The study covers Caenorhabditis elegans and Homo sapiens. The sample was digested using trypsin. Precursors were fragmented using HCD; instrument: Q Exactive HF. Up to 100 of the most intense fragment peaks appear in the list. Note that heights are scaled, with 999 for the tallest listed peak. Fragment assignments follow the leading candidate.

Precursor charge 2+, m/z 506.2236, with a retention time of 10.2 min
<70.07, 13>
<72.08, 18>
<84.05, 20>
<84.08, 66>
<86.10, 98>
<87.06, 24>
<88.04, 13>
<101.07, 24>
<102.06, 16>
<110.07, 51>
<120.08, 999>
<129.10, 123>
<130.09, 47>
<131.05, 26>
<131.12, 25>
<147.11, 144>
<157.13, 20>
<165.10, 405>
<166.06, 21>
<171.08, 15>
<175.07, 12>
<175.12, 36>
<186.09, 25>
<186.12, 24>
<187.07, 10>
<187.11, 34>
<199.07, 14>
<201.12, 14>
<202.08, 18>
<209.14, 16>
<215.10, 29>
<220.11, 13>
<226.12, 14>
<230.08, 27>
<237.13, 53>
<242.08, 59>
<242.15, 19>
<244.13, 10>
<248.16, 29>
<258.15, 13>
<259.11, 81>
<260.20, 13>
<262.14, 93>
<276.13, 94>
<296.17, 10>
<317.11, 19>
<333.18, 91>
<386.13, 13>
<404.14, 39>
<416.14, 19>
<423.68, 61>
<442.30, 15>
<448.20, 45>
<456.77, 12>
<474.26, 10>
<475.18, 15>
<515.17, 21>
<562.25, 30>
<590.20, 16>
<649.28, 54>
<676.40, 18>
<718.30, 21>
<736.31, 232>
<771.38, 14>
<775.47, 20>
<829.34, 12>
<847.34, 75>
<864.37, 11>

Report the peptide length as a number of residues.
The peptide has 9 residues.

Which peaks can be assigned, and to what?
147.11  y1 +K
262.14  y2 +D
333.18  y3 +A
448.20  y4 +D
562.25  y5 +N
649.28  y6 +S
736.31  y7 +S
864.37  y8 +Q
276.13  b2 +FQ
129.10  y1-H2O
130.09  y1-NH3
244.13  y2-H2O
718.30  y7-H2O
847.34  y8-NH3
423.68  y8-H2O++
259.11  b2-NH3
175.07  SS internal
187.07  DA internal
202.08  SN internal
230.08  ND internal
317.11  SND internal
404.14  SSND internal
416.14  NDAD internal
84.05  Q-NH3 immonium
84.08  K-NH3 immonium
87.06  N immonium
88.04  D immonium
101.07  Q immonium
120.08  F immonium

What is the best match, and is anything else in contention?
FQSSNDADK
Probability: 99%